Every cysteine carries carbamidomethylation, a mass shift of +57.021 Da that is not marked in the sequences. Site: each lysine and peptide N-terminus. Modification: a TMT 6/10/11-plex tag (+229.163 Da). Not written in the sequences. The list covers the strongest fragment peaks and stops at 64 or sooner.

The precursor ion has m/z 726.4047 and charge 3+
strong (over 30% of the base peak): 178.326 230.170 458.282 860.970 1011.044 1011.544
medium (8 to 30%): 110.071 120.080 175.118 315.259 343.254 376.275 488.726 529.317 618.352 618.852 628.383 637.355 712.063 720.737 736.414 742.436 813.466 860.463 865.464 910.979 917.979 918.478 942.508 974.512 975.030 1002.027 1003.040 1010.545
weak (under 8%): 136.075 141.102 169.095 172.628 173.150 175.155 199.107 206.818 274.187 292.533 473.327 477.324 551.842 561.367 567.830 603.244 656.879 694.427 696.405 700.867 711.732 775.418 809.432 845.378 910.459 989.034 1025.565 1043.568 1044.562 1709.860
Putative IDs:
1) IDAVNAETIREVCTK	99%
Theoretical neutral mass: 2176.1927 Da
Error: -0.2 ppm
Share of listed intensity explained: 47%
Species: Homo sapiens
Measured neutral mass: 2176.192 Da
Order not fixed by the main ion series: I9-R10
Peak assignments:
376.275	y(1)
477.324	y(2)
637.355	y(3)
736.414	y(4)
865.464	y(5)
567.830	y(7)²⁺
618.352	y(8)²⁺
775.418	y(11)²⁺
860.463	y(13)²⁺
917.979	y(14)²⁺
343.254	b(1)
458.282	b(2)
529.317	b(3)
628.383	b(4)
742.436	b(5)
813.466	b(6)
942.508	b(7)
1043.568	b(8)
656.879	b(10)²⁺
315.259	a(1)
720.737	prec-NH3³⁺
230.170	cleaved tag
618.852	y(8)²⁺ M+1
860.970	y(13)²⁺ M+1
918.478	y(14)²⁺ M+1
1044.562	b(8) M+1

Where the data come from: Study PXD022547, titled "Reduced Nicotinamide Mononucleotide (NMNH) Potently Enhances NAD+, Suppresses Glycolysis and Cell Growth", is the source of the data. Species of origin: Homo sapiens. Sample details: material: cultured cells. Proteolysis was carried out with trypsin. Precursors were fragmented using HCD; instrument: Orbitrap Fusion Lumos.